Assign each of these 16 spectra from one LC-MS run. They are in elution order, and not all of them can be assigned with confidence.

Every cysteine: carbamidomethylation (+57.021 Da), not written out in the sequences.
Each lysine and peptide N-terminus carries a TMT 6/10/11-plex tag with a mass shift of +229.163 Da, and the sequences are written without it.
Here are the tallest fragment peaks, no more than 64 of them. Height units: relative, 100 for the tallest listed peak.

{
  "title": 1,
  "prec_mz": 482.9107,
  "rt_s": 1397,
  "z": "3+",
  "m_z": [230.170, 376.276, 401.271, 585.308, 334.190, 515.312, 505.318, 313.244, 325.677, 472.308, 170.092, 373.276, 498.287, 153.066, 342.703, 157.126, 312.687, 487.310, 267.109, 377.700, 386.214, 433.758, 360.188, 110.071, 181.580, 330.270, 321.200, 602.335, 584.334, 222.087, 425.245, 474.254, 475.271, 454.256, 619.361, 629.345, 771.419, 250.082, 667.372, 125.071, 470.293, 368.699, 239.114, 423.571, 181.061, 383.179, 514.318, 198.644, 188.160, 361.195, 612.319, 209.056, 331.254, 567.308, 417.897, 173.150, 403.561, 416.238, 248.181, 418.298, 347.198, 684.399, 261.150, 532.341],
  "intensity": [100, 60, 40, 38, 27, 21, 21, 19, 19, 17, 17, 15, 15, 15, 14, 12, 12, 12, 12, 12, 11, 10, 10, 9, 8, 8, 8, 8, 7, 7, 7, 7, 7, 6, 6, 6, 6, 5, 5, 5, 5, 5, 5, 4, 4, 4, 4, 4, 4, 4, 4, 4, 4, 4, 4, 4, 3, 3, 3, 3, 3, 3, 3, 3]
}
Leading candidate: unassigned

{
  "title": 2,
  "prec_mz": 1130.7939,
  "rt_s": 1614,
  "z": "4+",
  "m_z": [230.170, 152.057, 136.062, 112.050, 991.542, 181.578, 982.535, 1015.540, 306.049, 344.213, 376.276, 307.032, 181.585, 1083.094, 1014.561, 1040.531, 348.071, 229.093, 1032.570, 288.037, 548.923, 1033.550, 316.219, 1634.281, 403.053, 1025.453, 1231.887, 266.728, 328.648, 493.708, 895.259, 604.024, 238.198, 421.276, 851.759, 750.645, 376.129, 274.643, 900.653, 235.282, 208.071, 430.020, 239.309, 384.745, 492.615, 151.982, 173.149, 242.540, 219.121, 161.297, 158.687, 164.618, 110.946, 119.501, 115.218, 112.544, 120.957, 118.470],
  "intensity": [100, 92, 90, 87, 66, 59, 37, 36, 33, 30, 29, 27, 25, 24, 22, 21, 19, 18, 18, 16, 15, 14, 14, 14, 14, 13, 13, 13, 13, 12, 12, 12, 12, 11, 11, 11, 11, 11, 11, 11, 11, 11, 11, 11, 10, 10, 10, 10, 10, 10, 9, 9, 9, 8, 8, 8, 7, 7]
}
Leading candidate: no reliable match

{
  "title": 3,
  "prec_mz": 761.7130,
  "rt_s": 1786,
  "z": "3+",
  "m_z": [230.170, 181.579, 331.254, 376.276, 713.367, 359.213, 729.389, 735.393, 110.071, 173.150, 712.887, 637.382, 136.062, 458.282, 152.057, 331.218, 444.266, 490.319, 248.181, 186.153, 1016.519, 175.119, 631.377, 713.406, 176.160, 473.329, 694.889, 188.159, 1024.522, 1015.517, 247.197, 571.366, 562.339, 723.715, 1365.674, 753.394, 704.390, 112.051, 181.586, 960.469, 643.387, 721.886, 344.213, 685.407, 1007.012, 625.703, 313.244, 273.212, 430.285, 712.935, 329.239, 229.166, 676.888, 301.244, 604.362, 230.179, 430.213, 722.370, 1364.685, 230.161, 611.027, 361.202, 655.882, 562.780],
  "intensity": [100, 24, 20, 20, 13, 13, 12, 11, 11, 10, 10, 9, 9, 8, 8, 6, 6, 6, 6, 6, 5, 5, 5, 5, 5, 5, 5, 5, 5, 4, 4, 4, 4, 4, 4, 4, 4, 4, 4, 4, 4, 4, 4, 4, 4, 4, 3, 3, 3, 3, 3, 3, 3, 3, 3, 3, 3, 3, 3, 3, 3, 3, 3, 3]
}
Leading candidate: EVINNTNRS(ph)NNNNNK
Assignment confidence: fair, 75%
Competing matches: EVINNT(ph)NRSNNNNNK (speculative, 20%)
Protein's organism: Plasmodium falciparum
Marked peaks, assuming the first:
230.170: whole tag
331.218: a_1
359.213: b_1
376.276: y_1
430.285: a_2
458.282: b_2
490.319: y_2
571.366: b_3
604.362: y_3
685.407: b_4
1015.517: y_7-H3PO4
1016.519: y_7-H3PO4 13C

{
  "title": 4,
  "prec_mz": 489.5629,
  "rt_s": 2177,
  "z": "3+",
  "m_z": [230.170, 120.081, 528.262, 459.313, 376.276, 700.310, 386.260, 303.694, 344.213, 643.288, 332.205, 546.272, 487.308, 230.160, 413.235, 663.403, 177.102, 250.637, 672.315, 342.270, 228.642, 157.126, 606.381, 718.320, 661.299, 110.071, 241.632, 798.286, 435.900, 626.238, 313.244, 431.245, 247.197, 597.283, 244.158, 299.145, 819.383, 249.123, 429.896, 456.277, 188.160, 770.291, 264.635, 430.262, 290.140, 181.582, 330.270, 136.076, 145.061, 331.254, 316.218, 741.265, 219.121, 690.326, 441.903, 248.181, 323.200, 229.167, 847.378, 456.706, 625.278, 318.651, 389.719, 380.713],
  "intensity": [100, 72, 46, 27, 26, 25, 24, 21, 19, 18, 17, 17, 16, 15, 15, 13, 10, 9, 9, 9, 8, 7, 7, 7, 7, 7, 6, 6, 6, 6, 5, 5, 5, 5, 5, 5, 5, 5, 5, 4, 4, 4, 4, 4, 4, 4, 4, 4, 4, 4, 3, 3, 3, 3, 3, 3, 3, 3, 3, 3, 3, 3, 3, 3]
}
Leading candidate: unknown

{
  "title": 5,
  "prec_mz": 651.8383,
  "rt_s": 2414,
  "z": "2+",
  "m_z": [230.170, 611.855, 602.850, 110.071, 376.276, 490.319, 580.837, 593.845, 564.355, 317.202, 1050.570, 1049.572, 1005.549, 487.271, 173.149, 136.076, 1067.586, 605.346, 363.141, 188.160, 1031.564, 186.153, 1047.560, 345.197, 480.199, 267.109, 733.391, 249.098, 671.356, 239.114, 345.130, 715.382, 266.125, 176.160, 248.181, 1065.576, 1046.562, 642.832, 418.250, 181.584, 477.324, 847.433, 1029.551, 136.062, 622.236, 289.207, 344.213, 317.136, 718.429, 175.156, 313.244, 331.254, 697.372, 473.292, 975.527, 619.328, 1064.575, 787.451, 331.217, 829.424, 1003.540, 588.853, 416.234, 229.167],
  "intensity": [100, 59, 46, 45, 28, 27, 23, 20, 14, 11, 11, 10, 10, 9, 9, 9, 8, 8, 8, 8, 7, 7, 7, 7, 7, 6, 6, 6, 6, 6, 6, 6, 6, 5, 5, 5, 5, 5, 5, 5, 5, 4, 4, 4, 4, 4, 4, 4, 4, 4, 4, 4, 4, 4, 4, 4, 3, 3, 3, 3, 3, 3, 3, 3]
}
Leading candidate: STS(ph)LDNK
Assignment confidence: good, 90%
Competing matches: none
Elemental formula: C46[13C]8H94N11[15N]2O21P
Protein's organism: Plasmodium falciparum
Stretches of unproven order: none
Marked peaks:
230.170: whole tag
289.207: a_1
317.202: b_1
376.276: y_1
418.250: b_2
473.292: y_2-NH3
487.271: b_3-H3PO4
490.319: y_2
602.850: p-H3PO4++
605.346: y_3
642.832: p-H2O++
715.382: b_5-H3PO4
718.429: y_4
787.451: y_5-H3PO4
829.424: b_6-H3PO4

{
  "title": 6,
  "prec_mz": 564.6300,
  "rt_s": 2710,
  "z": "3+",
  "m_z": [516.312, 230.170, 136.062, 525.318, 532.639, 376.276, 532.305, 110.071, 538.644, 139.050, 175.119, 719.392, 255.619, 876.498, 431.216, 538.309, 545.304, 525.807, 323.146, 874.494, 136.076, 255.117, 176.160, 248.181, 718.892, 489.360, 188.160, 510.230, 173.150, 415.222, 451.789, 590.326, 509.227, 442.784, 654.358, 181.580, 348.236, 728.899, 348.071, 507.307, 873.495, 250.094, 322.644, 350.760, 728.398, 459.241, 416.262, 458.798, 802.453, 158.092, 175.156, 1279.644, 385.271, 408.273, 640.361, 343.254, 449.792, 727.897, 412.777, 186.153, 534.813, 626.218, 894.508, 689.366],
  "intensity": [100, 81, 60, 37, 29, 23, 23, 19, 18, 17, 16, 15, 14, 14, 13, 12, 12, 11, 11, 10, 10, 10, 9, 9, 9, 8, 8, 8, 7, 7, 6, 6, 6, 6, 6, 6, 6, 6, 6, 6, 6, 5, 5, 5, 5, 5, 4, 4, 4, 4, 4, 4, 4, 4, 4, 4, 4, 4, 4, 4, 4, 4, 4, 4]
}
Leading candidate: TKY(ph)TDEQLR
Assignment confidence: tentative, 45%
Competing matches: none
Marked peaks:
136.076: imm(Y)
158.092: y_1-NH3
175.119: y_1
230.170: whole tag
416.262: y_3
545.304: y_4

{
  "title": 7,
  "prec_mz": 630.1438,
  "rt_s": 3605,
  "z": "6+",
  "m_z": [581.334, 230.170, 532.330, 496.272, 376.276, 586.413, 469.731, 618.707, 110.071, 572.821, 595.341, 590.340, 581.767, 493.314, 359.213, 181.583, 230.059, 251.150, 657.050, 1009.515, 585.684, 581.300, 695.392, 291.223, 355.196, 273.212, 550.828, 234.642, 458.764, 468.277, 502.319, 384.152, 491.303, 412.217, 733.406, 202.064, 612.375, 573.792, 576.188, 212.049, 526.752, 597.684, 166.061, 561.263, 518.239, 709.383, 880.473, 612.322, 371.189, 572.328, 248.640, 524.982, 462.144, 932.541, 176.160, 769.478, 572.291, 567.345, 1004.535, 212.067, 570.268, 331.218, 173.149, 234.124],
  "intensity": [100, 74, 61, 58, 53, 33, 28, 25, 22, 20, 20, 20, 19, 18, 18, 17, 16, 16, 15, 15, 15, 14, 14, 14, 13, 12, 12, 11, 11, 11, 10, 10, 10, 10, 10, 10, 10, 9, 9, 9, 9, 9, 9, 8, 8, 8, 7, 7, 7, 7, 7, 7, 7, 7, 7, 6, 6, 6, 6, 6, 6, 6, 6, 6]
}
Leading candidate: none found

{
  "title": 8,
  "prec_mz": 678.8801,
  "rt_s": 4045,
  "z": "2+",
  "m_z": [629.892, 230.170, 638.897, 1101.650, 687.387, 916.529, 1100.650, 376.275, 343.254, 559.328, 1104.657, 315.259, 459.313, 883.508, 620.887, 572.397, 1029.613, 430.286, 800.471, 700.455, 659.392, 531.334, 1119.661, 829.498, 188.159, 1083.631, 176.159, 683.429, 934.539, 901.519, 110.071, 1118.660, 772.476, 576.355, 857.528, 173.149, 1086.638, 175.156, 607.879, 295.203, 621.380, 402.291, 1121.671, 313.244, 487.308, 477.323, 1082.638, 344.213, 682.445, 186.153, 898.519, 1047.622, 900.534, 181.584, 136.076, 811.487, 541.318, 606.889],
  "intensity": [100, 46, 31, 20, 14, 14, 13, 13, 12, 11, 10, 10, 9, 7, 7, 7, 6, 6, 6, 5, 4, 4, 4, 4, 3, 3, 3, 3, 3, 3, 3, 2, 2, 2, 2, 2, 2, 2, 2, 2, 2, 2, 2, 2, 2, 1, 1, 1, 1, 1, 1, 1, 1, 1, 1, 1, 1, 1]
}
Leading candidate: LSEQLT(ph)K
Assignment confidence: good, 90%
Competing matches: none
Elemental formula: C51[13C]8H104N11[15N]2O20P
Protein's organism: Plasmodium falciparum
Stretches of unproven order: none
Marked peaks:
230.170: whole tag
315.259: a_1
343.254: b_1
376.275: y_1
402.291: a_2
430.286: b_2
459.313: y_2-H3PO4
531.334: a_3
541.318: b_3-H2O
559.328: b_3
572.397: y_3-H3PO4
629.892: p-H3PO4++
659.392: a_4
687.387: b_4
700.455: y_4-H3PO4
772.476: a_5
800.471: b_5
829.498: y_5-H3PO4
883.508: b_6-H3PO4
916.529: y_6-H3PO4

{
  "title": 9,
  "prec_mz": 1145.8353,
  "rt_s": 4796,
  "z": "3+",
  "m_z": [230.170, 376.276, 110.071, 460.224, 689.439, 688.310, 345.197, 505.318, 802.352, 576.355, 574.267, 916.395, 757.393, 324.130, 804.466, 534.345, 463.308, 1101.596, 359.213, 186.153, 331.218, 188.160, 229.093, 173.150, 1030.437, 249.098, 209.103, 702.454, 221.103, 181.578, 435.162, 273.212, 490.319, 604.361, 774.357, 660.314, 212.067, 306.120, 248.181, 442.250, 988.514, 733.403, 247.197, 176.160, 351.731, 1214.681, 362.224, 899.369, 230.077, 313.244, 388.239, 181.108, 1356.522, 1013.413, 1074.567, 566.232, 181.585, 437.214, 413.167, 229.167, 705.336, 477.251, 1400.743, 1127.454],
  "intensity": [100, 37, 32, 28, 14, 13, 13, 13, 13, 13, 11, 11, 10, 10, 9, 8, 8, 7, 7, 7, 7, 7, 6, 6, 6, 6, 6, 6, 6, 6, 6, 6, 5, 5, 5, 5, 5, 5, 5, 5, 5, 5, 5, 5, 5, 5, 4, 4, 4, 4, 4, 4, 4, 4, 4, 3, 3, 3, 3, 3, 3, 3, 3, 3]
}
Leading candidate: no confident match

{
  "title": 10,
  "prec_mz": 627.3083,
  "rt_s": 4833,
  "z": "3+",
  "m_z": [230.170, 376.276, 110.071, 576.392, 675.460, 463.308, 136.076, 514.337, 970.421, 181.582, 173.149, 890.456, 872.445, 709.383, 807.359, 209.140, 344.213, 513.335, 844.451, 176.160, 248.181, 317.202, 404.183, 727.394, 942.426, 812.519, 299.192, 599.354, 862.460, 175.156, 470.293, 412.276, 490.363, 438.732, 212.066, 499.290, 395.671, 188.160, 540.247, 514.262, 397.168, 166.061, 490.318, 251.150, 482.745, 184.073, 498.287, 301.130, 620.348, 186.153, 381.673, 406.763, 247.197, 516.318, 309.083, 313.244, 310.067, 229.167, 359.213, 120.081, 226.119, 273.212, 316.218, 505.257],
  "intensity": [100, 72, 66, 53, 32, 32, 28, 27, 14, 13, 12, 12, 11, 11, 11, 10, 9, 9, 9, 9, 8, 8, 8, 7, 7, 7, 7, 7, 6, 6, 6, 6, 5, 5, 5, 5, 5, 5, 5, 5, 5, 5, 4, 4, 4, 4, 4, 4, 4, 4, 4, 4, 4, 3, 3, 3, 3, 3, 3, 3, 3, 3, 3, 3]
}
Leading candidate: S(ph)IS(ph)NNYHVLSK
Assignment confidence: good, 90%
Competing matches: none
Elemental formula: C71[13C]8H130N18[15N]2O28P2
Protein's organism: Plasmodium falciparum
Stretches of unproven order: I2-Y6
Marked peaks:
110.071: imm(H)
136.076: imm(Y)
230.170: whole tag
301.130: int(YH)
376.276: y_1
397.168: b_1
406.763: y_5++
412.276: b_2-H3PO4
463.308: y_2
576.392: y_3
675.460: y_4
807.359: b_5-H3PO4
812.519: y_5
970.421: b_6-H3PO4

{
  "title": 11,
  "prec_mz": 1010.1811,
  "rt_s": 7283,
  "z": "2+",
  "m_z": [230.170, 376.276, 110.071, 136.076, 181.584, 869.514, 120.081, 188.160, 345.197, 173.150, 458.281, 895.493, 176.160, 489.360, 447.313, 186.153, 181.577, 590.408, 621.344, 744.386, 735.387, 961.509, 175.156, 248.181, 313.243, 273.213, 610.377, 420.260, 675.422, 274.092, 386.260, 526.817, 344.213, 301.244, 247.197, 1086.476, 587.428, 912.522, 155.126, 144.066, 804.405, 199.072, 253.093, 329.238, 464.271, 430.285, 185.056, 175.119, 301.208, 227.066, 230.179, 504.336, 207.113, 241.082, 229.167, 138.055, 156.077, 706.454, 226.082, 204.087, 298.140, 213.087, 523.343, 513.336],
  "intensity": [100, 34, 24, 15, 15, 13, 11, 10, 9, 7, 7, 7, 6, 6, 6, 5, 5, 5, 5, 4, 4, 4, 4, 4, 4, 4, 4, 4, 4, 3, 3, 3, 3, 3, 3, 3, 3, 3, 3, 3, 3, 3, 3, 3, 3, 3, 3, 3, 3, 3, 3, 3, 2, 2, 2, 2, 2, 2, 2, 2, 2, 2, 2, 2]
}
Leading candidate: none found

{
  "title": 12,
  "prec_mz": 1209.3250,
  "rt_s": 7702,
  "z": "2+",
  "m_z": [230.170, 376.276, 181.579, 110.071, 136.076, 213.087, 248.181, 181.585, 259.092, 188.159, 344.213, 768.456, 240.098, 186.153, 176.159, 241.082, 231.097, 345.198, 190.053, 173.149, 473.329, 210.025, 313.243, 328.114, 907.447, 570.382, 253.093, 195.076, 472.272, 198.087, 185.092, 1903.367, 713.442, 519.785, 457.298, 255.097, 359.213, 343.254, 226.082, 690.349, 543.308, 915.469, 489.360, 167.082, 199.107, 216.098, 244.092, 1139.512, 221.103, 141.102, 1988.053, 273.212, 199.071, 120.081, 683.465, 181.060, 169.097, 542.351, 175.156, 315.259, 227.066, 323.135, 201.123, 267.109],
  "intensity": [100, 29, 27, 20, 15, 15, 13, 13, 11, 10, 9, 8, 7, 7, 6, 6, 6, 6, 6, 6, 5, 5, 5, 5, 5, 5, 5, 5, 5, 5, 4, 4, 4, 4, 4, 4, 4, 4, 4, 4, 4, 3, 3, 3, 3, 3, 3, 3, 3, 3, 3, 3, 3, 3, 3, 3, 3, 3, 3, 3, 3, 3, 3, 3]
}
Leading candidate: unassigned

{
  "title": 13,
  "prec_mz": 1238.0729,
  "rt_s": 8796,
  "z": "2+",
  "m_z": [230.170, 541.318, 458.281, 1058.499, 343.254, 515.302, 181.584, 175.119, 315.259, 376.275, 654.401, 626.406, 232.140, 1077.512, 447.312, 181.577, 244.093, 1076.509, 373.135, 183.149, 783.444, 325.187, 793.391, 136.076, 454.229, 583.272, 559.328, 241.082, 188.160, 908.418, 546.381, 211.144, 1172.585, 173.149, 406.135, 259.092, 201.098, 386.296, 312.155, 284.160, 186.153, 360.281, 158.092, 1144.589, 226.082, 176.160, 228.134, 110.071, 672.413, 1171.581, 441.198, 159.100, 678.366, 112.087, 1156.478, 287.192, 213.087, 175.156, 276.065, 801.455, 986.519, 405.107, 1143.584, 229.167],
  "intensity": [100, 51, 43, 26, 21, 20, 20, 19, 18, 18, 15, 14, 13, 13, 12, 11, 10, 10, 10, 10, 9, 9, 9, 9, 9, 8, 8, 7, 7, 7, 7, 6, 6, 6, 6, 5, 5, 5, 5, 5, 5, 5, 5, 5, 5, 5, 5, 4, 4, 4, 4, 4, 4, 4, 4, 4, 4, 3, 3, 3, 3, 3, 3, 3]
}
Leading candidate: none found

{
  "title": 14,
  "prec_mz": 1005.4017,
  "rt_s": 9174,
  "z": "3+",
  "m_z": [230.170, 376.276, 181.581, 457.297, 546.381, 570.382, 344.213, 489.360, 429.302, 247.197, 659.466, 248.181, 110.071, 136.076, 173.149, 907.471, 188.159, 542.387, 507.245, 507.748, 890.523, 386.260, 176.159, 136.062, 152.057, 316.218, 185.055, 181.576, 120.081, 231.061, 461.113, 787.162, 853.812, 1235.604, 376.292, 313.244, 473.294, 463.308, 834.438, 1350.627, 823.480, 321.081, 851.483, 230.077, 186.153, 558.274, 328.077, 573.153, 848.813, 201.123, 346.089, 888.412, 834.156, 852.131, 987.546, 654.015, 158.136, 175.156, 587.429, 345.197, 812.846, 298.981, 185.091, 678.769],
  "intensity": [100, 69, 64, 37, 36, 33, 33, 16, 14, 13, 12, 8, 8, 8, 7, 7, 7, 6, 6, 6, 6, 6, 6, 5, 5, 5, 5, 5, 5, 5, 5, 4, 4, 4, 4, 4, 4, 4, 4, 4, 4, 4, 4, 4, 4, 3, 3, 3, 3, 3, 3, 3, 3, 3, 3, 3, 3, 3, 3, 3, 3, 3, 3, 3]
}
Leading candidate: not identified

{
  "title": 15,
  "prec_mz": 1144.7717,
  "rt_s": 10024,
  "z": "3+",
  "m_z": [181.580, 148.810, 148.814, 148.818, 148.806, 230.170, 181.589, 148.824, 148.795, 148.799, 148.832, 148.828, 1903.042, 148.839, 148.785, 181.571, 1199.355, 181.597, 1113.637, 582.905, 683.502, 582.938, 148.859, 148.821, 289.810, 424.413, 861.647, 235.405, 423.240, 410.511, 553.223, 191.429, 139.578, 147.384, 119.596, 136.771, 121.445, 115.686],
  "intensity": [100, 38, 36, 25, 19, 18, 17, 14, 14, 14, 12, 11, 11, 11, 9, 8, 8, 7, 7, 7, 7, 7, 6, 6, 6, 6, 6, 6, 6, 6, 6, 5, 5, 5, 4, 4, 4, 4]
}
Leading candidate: no peptide assigned

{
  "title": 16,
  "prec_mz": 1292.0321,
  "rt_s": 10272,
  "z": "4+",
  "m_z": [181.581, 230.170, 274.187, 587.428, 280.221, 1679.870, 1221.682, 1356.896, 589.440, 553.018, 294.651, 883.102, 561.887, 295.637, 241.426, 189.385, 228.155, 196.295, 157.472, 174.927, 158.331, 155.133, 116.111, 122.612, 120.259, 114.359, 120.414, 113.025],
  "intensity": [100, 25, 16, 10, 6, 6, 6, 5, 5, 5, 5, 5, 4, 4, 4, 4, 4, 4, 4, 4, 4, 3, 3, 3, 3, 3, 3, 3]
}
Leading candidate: no reliable match

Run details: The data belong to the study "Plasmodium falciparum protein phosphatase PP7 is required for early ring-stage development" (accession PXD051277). The origin of the sample is Plasmodium falciparum 3D7. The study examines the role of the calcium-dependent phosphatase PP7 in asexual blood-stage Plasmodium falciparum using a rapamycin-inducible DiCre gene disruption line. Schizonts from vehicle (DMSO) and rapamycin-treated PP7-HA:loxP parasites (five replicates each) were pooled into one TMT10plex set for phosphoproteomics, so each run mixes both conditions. Digest: trypsin. Precursors were fragmented using HCD; instrument: Orbitrap Eclipse.